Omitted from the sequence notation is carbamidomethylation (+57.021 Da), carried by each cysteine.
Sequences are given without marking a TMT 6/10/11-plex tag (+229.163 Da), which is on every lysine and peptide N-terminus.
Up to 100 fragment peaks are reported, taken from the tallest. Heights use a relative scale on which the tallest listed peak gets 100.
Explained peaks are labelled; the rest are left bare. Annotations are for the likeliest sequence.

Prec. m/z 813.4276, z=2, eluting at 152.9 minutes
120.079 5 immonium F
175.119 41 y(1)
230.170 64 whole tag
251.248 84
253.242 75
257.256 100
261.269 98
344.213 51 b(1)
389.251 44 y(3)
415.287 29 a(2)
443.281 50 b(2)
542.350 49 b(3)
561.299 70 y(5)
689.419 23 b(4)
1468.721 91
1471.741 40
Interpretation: NVVFNFDGDTLR - 0.99
Mods: only the fixed ones | Error: -0.3 ppm | Bond coverage: 7 of 11 | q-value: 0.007 | Protein: Uncharacterized protein (MGAL_10B064534, A0A8B6EUQ5) | Taxon: Mytilus galloprovincialis | Residues whose order the peaks leave open: N5-D7, G8-D9, T10-L11

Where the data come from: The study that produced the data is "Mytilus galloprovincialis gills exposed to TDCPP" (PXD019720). Taxonomy: Mytilus galloprovincialis. Recorded for this sample: run type: fraction series; material: gills; mixed conditions: control, solvent control (acetone) and TDCPP 10 µg/L at 7 and 28 days; extract: high pH reversed-phase peptide fraction; fraction: fraction 5. Protein cleavage by trypsin. Instrument for these spectra: LTQ Orbitrap Elite.